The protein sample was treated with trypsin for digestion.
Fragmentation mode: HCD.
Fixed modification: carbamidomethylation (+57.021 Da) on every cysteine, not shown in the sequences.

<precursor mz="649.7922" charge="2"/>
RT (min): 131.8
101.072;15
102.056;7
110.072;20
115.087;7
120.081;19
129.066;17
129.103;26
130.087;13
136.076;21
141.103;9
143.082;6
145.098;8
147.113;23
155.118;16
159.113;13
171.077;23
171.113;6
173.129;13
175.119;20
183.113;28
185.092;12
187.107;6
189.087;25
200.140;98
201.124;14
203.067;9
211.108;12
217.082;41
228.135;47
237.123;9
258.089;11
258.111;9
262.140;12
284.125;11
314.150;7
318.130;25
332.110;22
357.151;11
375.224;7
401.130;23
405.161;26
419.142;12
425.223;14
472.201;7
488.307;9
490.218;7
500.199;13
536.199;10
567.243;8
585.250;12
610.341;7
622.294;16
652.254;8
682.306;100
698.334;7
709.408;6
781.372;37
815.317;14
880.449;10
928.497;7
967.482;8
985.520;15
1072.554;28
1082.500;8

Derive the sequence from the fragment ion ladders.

From precursor m/z 649.7922 and charge 2+, the neutral mass comes to 1297.570 Da.

The y ions, taken from the C-terminus, build up from water plus a proton (19.018):
y1 147.113: +128.095 = K
y3 425.223: +278.110 = a gap that fits D + Y, or F + M (order open)
y4 585.250: +160.027 = C(+57.02)
y5 682.306: +97.056 = P
y6 781.372: +99.066 = V
y7 880.449: +99.077 = V
y8 967.482: +87.033 = S
y9 1082.500: +115.018 = D
Remaining mass between the last y ion and MH+: 216.08 = a gap that fits D + T, or E + S (order open)

b fragments, read from the N-terminus, starting with one proton (1.007):
b2 217.082: +216.075 = a gap that fits D + T, or E + S (order open)
b3 332.110: +115.028 = D
b4 419.142: +87.032 = S

From these steps alone: [216.075 Da]DSVVPC[278.110 Da]K.

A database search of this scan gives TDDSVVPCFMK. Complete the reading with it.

TD accounts for the 216.075 gap (calc. 216.075).
FM accounts for the 278.110 gap (calc. 278.109).
The whole peptide comes to 1297.568 Da, against 1297.570 measured.

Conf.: 99%
Peak annotations: [(120.081, "imm. F"), (129.103, "y1-H2O"), (130.087, "y1-NH3"), (147.113, "y1"), (189.087, "a2"), (217.082, "b2"), (332.110, "b3"), (401.130, "b4-H2O"), (405.161, "int PCF"), (419.142, "b4"), (425.223, "y3"), (500.199, "b5-H2O"), (536.199, "int PCFM"), (567.243, "y4-H2O"), (585.250, "y4"), (682.306, "y5"), (781.372, "y6"), (880.449, "y7"), (967.482, "y8"), (1082.500, "y9")]